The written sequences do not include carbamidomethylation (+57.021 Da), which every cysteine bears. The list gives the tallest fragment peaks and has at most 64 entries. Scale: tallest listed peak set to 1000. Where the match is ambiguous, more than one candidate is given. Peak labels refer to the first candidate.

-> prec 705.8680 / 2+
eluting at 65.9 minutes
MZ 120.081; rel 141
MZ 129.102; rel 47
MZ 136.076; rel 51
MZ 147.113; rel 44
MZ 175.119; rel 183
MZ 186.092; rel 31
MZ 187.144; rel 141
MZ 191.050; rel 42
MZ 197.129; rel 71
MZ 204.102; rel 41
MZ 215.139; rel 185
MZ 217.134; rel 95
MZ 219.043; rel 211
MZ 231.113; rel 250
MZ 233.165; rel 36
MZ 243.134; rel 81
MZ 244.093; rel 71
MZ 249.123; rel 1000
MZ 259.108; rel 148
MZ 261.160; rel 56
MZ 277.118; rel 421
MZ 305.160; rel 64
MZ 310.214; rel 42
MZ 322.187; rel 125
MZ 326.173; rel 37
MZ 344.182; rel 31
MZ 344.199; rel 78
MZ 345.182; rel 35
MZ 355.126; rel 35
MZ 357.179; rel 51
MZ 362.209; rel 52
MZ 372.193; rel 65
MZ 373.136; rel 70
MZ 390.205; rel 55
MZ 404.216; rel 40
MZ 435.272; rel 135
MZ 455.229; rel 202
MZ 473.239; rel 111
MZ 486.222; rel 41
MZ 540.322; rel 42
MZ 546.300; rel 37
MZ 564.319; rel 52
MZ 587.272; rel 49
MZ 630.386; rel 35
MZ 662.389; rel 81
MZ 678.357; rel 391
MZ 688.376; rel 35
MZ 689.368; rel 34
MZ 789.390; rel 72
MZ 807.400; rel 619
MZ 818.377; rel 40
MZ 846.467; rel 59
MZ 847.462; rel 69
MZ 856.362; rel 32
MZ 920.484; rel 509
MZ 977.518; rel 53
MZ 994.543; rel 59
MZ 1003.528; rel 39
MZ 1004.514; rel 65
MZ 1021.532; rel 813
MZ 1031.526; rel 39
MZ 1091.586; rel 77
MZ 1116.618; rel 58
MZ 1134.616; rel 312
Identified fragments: {"y1 +R": 175.119, "y2 +F": 322.187, "y3 +I": 435.272, "y4 +E": 564.319, "y5 +N": 678.357, "y6 +E": 807.400, "y7 +L": 920.484, "y8 +T": 1021.532, "y9 +L": 1134.616, "b2 +EF": 277.118, "b3 +L": 390.205, "y2-NH3": 305.160, "y4-H2O": 546.300, "y6-H2O": 789.390, "y8-H2O": 1003.528, "y8-NH3": 1004.514, "b2-H2O": 259.108, "b3-H2O": 372.193, "b4-H2O": 473.239, "a2": 249.123, "a3": 362.209, "internal LT-CO": 187.144, "internal LT-H2O": 197.129, "internal LT": 215.139, "internal FL-CO": 233.165, "internal LE": 243.134, "internal EN": 244.093, "internal FL": 261.160, "internal TLE-H2O": 326.173, "internal TLE": 344.182, "internal ENE-H2O": 355.126, "internal LEN": 357.179, "internal ENE": 373.136, "internal LENE": 486.222, "immonium F": 120.081}
Plausible peptides:
1. EFLTLENEIFR, near certain, 99%
Modified residues: none
Calculated monoisotopic mass: 1409.7191 Da
Bond coverage: 9 of 10
Organism: Homo sapiens
Neutral mass: 1409.721 Da
Order not fixed by the main ion series: E1-F2

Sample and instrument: The specimen is from Homo sapiens. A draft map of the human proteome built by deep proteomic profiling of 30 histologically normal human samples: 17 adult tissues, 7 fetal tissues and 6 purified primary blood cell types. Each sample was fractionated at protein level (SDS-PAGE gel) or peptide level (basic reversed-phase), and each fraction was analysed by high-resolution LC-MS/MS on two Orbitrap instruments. Recorded for this sample: clinical group: histologically normal; time: adult; material: monocytes; extract: basic reversed-phase peptide fractionation; method: basic reversed-phase fractionation, LTQ Orbitrap Elite; fraction: 27. Tandem mass spectra were obtained by HCD.